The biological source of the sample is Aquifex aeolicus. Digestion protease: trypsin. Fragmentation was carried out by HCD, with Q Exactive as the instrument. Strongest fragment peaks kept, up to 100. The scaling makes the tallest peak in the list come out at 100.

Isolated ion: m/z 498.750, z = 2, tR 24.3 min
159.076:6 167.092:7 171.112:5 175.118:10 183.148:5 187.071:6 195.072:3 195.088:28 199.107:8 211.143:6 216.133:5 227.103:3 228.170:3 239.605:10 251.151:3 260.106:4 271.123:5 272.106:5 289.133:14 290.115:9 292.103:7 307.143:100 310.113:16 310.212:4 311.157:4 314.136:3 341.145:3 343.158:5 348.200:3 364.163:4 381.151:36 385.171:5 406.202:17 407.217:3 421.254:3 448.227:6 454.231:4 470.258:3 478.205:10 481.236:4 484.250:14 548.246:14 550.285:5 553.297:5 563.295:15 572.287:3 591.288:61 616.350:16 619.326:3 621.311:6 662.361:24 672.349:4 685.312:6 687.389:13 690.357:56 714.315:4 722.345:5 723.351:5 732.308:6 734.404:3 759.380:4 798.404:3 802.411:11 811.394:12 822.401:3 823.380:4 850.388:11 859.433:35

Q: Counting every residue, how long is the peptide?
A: 9 residues in total.

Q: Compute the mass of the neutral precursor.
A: A neutral mass of 995.485 Da follows from (m/z − 1.00728) × 2.

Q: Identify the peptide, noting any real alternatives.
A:
1. HGDAPLVC(+57.02)K | secure, 99%

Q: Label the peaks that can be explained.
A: 307.143: y2+, 616.350: y5+, 687.389: y6+, 802.411: y7+, 859.433: y8+, 195.088: b2+, 310.113: b3+, 381.151: b4+, 478.205: b5+, 239.605: b5++, 591.288: b6+, 690.357: b7+, 850.388: b8+, 289.133: y2-H2O+, 290.115: y2-NH3+, 292.103: b3-H2O+, 672.349: b7-H2O+, 167.092: a2+, 563.295: a6+, 662.361: a7+, 159.076: internal-DA-CO, 183.148: internal-PL-CO, 187.071: internal-DA, 211.143: internal-PL, 260.106: internal-VC(+57.02), 310.212: internal-PLV, 341.145: internal-GDAP

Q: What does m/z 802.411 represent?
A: Ion: y7+. m/z: 802.411. Corresponds to the last 7 residues (DAPLVCK), charge 1+.

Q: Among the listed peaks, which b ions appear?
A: b2, b3, b4, b5, b6, b7 and b8.

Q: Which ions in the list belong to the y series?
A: y2, y5, y6, y7 and y8.

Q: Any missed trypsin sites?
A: No missed cleavages.